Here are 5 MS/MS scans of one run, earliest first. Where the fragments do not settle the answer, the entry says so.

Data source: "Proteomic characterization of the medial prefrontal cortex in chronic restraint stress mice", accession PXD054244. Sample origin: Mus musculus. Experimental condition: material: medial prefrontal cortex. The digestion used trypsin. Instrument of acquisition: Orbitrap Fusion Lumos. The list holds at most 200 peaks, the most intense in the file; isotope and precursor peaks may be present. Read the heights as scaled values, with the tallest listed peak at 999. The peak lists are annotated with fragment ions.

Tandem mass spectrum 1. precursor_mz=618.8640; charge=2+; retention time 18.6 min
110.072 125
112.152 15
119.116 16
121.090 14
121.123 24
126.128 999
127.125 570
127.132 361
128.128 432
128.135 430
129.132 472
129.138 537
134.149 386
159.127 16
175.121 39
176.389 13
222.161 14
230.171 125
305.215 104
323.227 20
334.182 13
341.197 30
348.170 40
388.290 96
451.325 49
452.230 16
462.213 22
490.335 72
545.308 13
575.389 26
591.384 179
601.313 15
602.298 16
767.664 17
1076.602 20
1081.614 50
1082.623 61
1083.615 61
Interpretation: no peptide assigned

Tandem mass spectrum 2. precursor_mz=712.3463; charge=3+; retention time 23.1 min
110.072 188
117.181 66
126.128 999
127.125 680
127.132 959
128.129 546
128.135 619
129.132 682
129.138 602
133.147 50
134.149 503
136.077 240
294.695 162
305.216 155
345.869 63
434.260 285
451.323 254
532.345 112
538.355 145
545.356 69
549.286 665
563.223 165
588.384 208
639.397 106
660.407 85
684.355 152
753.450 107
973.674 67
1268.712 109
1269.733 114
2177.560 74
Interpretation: unassigned

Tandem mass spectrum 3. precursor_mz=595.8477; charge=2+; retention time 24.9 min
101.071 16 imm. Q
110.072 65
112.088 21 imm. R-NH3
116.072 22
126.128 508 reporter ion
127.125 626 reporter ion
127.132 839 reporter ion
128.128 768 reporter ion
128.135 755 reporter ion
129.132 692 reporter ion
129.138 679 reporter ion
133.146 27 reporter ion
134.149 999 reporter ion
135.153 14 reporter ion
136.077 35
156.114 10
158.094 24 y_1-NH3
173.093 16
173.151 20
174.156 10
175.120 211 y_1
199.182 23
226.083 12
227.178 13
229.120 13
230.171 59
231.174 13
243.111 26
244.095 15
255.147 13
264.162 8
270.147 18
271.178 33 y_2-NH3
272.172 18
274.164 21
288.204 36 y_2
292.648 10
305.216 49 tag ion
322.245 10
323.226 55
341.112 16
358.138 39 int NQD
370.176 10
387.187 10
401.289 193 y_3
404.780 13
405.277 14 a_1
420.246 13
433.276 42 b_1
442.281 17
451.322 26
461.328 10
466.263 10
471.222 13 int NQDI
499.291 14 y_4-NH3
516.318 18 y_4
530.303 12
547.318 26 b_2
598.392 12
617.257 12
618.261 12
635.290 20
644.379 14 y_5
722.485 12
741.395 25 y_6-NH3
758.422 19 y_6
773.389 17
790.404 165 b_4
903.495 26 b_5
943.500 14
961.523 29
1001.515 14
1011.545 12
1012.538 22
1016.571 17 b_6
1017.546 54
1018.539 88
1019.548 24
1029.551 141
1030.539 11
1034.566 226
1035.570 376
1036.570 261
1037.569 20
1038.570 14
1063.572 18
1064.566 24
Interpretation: (+304.21)-QNQDILR (0.90)

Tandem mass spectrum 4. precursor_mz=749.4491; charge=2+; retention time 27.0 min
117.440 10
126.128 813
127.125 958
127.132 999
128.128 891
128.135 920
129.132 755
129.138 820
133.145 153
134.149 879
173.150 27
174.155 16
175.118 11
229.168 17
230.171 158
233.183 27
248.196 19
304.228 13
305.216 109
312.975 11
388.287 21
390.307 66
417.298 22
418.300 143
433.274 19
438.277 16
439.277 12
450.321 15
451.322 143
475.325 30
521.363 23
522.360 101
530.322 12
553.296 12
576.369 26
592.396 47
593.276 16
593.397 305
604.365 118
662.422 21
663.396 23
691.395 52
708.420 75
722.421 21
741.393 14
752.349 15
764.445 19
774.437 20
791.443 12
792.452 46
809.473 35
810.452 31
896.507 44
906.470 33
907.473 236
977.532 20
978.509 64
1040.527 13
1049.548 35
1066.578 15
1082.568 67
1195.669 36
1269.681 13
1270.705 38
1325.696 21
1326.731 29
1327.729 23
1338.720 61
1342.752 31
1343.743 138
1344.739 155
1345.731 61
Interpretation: unassigned

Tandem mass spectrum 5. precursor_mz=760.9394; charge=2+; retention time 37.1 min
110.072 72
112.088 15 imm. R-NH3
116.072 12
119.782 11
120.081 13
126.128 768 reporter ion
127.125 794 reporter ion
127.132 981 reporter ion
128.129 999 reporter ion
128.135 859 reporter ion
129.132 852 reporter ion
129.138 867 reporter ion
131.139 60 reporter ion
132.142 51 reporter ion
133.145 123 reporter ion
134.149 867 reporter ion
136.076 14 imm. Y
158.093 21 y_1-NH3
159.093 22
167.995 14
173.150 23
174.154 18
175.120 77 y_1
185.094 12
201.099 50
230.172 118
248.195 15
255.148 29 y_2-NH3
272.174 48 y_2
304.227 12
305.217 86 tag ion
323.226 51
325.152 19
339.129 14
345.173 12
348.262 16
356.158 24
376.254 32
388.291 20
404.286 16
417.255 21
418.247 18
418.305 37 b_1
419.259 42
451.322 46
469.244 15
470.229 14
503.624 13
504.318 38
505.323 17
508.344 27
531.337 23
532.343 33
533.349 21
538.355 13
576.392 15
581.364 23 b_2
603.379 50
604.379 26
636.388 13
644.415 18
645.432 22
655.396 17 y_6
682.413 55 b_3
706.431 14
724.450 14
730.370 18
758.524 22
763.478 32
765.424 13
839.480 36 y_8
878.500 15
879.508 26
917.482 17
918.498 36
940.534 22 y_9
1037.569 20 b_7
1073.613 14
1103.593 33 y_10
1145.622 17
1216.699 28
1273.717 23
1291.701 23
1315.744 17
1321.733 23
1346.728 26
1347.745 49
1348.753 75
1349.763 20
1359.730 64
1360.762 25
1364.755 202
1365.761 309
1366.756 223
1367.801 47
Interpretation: (+304.21)-LYTPSGNIVPR (0.70) or another sequence or form (0.30)